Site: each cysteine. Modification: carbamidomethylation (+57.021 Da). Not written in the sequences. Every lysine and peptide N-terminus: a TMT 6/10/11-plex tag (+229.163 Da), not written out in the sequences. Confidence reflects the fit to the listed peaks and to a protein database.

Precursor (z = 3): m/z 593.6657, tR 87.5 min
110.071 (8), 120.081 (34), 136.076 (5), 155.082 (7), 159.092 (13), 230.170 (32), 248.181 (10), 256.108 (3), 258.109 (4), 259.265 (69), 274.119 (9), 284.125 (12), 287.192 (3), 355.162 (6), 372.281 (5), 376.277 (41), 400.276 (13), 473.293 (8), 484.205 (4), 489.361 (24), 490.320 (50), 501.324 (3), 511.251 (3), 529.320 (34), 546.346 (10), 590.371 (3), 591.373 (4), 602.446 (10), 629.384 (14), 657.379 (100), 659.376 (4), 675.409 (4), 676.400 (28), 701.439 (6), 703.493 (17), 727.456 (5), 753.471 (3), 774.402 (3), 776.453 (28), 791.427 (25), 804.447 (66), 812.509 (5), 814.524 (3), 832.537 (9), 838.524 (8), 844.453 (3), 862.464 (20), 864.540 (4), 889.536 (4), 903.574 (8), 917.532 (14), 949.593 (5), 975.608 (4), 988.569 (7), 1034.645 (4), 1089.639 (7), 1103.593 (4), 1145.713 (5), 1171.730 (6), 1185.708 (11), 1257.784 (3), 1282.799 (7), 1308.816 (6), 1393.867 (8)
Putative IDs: {"GIEQFLADWNK": "very high, 99%"}
Precursor error: -0.9 ppm
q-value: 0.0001
Source protein: Transaldolase (tal, P19669)
Position in protein: 202-212
Taxon: Bacillus subtilis
Order not shown by the fragments: none
Peak labels:
- immonium F, 120.081
- immonium W, 159.092
- whole tag, 230.170
- EQ internal, 258.109
- b1, 287.192
- a2, 372.281
- y1, 376.277
- b2, 400.276
- y2-NH3, 473.293
- y2, 490.320
- a3, 501.324
- b3, 529.320
- a4, 629.384
- b4, 657.379
- y3-NH3, 659.376
- y3, 676.400
- y4-NH3, 774.402
- a5, 776.453
- y4, 791.427
- b5, 804.447
- y5-H2O, 844.453
- y5, 862.464
- a6, 889.536
- b6, 917.532
- b7, 988.569
- b8, 1103.593

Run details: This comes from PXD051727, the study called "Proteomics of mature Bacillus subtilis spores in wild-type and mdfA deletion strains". The sample was prepared from Bacillus subtilis PY79. Sample details: strain: PY79; material: mature spores; extract: high pH reversed-phase peptide fraction; fraction: 6. The peptides come from proteins digested with trypsin. Instrument | Orbitrap Fusion.